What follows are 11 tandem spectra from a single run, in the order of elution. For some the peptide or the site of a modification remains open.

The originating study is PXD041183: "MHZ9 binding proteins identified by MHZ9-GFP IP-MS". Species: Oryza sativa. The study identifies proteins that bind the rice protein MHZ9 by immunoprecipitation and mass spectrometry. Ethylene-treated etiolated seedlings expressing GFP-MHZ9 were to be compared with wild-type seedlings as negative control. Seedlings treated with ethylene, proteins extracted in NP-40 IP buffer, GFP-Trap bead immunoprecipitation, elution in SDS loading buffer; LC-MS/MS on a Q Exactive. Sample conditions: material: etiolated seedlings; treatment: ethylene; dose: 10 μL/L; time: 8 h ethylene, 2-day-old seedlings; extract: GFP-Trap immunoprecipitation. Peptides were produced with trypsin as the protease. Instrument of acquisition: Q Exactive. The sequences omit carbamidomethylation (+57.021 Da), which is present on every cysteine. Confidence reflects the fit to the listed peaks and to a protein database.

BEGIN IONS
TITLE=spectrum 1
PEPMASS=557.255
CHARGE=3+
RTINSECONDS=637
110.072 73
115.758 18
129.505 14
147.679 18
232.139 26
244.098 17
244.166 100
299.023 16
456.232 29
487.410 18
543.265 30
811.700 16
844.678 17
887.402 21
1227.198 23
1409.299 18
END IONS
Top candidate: SSHQELTTDQSSHGR [probable]
Calculated mass: 1668.7452 Da | Bond coverage: 4 of 14 | Peptide ends: one end was not made by the enzyme | Stretches of unproven order: S1-T7, T8-Q10, S12-H13, G14-R15
Marked peaks: 110.072: Imm-H, 232.139: y_2, 456.232: y_4, 543.265: y_5, 887.402: y_8

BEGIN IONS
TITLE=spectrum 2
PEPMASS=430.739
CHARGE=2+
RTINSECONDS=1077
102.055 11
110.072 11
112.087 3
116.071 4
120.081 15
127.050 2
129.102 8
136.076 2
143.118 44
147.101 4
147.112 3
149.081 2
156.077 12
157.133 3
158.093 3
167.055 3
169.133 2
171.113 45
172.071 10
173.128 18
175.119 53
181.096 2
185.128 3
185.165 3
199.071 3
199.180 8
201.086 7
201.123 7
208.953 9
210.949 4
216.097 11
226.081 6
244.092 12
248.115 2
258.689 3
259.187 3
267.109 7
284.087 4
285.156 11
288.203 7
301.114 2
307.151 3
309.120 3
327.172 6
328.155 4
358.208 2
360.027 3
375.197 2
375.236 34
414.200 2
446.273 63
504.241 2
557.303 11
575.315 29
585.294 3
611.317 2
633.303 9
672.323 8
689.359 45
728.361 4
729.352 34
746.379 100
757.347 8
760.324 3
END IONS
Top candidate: LGNEASIR picked at isotope +1 [confident]
Calculated mass: 858.4559 Da | Bond coverage: 7 of 7 | Stretches of unproven order: none
Marked peaks: 102.055: Imm-E, 112.087: Imm-R-NH3, 143.118: a_2, 158.093: y_1-NH3, 171.113: b_2, 172.071: internal GN, 173.128: internal SI-CO, 175.119: y_1, 201.086: internal EA, 201.123: internal SI, 216.097: internal NE-CO, 226.081: internal NE-H2O, 244.092: internal NE, 285.156: b_3, 288.203: y_2, 301.114: internal GNE, 358.208: y_3-NH3, 375.236: y_3, 414.200: b_4, 446.273: y_4, 557.303: y_5-H2O, 575.315: y_5, 689.359: y_6, 729.352: y_7-NH3, 746.379: y_7

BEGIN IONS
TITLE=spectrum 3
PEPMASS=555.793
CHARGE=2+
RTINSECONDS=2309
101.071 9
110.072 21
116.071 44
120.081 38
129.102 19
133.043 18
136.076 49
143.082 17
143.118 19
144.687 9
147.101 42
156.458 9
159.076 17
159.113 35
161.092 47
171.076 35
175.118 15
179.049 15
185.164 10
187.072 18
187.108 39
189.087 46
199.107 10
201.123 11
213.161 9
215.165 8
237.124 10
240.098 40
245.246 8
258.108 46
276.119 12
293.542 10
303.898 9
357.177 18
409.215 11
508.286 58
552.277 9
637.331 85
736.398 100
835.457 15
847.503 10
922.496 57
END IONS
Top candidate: STSVVEVFSR [confident]
Calculated mass: 1109.5717 Da | Bond coverage: 7 of 9 | Peptide ends: one end was not made by the enzyme | Stretches of unproven order: S1-T2, F8-S9
Marked peaks: 120.081: Imm-F, 159.113: internal SV-CO, 161.092: a_2, 171.076: b_2-H2O, 175.118: y_1, 187.108: internal SV, 189.087: b_2, 258.108: b_3-H2O, 276.119: b_3, 357.177: b_4-H2O, 409.215: y_3, 508.286: y_4, 637.331: y_5, 736.398: y_6, 835.457: y_7, 922.496: y_8

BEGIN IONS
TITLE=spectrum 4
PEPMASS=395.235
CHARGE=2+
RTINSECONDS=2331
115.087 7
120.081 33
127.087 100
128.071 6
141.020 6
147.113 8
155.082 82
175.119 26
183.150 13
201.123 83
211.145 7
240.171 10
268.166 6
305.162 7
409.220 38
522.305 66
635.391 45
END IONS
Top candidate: GPILSFR [confident]
Calculated mass: 788.4545 Da | Bond coverage: 4 of 6 | Stretches of unproven order: G1-P2, S5-F6
Marked peaks: 120.081: Imm-F, 127.087: a_2, 155.082: b_2, 175.119: y_1, 183.150: internal PI-CO, 201.123: internal LS, 211.145: internal PI, 240.171: a_3, 268.166: b_3, 305.162: y_2-NH3, 409.220: y_3, 522.305: y_4, 635.391: y_5

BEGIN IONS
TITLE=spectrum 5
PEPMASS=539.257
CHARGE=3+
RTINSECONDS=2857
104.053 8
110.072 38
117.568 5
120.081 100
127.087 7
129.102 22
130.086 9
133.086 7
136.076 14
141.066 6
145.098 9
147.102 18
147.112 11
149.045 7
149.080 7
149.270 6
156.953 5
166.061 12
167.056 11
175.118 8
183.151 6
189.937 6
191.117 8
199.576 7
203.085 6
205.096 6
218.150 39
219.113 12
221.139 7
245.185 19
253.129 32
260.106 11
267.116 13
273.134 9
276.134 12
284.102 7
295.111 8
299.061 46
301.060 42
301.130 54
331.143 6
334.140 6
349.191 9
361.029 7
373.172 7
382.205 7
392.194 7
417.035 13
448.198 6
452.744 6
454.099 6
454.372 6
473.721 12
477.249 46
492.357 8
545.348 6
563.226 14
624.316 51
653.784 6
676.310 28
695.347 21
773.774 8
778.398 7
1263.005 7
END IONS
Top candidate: YHFDLSGTAFGAMAK [confident]
Calculated mass: 1614.7501 Da | Bond coverage: 10 of 14 | Stretches of unproven order: Y1-H2, S6-T8, G11-A12
Marked peaks: 104.053: Imm-M, 110.072: Imm-H, 120.081: Imm-F, 129.102: y_1-H2O, 130.086: y_1-NH3, 136.076: Imm-Y, 147.112: y_1, 191.117: internal AF-CO, 203.085: internal AM, 205.096: internal FG, 218.150: y_2, 219.113: internal AF, 260.106: internal GAM, 273.134: a_2, 276.134: internal AFG, 301.130: b_2, 331.143: internal GAMA, 349.191: y_3, 373.172: b_6-H2O²⁺, 448.198: b_3, 477.249: y_5, 563.226: b_4, 624.316: y_6, 676.310: b_5, 695.347: y_7, 778.398: y_8-H2O

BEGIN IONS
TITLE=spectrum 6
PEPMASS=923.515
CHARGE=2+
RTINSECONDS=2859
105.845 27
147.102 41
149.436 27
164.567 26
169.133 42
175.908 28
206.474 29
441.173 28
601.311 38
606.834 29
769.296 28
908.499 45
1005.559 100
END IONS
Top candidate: ISPVTEITPPPIPEDLK [possible]
Marked peaks: 601.311: y_5, 908.499: y_8, 1005.559: y_9

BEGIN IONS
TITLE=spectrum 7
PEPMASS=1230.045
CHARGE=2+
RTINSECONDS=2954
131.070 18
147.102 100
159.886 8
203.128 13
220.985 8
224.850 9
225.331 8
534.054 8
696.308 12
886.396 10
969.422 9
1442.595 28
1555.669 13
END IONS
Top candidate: EMLSGDTAVIAETGDSWFNCQK [possible]
Marked peaks: 696.308: y_5, 886.396: b_9-H2O, 969.422: y_7, 1442.595: y_12, 1555.669: y_13

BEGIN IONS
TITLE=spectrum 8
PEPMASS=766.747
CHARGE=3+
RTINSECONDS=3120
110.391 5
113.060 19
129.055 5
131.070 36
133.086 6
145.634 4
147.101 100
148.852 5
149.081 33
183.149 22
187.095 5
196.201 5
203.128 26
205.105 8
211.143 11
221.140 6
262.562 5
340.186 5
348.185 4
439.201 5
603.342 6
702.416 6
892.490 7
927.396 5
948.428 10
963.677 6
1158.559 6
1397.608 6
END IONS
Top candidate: HEHWSSLAPLPLEVVLSAGQK [probable]
Calculated mass: 2297.2168 Da | Bond coverage: 5 of 20 | Stretches of unproven order: H1-L7, P9-L10, P11-V14, L16-K21
Marked peaks: 439.201: b_7²⁺, 603.342: y_6, 702.416: y_7, 948.428: b_8, 1158.559: b_10

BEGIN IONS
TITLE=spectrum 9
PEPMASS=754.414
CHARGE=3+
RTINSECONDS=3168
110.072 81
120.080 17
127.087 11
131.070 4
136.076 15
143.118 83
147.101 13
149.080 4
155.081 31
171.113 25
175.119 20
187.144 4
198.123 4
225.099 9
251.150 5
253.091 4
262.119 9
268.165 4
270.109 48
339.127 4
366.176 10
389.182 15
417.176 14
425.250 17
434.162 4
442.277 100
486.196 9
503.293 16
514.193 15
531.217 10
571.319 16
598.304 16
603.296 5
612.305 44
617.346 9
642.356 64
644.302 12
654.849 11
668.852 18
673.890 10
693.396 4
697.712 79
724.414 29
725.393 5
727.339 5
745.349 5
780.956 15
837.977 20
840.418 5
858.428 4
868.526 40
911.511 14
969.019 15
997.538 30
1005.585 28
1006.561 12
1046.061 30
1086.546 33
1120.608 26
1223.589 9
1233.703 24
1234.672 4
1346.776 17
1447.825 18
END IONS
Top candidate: AVPGDFNLTLLDHLIAEPGLR [confident]
Calculated mass: 2260.2216 Da | Bond coverage: 16 of 20 | Peptide ends: one end was not made by the enzyme | Stretches of unproven order: A1-V2, P18-L20
Marked peaks: 110.072: Imm-H, 120.080: Imm-F, 127.087: internal PG-CO, 143.118: a_2, 155.081: internal PG, 171.113: b_2, 175.119: y_1, 225.099: internal DH-CO, 251.150: internal HL, 253.091: internal DH, 262.119: internal FN, 268.165: b_3, 270.109: internal PGD, 366.176: internal LDH, 417.176: internal PGDF, 425.250: y_4-NH3, 442.277: y_4, 503.293: y_9²⁺, 531.217: internal PGDFN, 571.319: y_5, 617.346: y_11²⁺, 642.356: y_6, 644.302: internal PGDFNL, 673.890: y_12²⁺, 697.712: y_19³⁺, 724.414: y_13²⁺, 780.956: y_14²⁺, 837.977: y_15²⁺, 868.526: y_8, 911.511: y_16²⁺, 969.019: y_17²⁺, 997.538: y_18²⁺, 1005.585: y_9, 1046.061: y_19²⁺, 1120.608: y_10, 1233.703: y_11, 1346.776: y_12, 1447.825: y_13

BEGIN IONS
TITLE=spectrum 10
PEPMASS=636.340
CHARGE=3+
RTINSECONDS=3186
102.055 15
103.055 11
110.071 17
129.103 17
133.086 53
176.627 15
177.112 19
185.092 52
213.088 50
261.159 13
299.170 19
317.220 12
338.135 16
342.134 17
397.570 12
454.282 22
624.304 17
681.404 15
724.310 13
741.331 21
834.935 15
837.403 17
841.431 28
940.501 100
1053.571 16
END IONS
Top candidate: DPETLANLIVCNLHLGK [confident]
Calculated mass: 1905.9982 Da | Bond coverage: 9 of 16 | Stretches of unproven order: D1-P2, T4-N7, N12-L13, L15-K17
Marked peaks: 102.055: Imm-E, 110.071: Imm-H, 129.103: y_1-H2O, 185.092: a_2, 213.088: b_2, 299.170: internal LAN, 317.220: y_3, 342.134: b_3, 454.282: y_4, 681.404: y_6, 724.310: b_7-NH3, 741.331: b_7, 837.403: b_8-NH3, 841.431: y_7, 940.501: y_8, 1053.571: y_9

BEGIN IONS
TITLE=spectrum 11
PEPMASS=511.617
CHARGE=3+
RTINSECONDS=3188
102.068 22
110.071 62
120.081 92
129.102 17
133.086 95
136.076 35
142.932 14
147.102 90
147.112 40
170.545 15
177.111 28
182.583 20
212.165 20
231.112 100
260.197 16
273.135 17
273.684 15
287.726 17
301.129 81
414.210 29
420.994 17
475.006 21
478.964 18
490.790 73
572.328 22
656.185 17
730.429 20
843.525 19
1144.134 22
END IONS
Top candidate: EFLYHILEEVIK [confident]
Calculated mass: 1531.8286 Da | Bond coverage: 6 of 11 | Stretches of unproven order: E1-L3, L7-V10
Marked peaks: 110.071: Imm-H, 120.081: Imm-F, 129.102: y_1-H2O, 136.076: Imm-Y, 147.112: y_1, 260.197: y_2, 414.210: internal LYH, 490.790: y_8²⁺, 572.328: y_9²⁺, 730.429: y_6, 843.525: y_7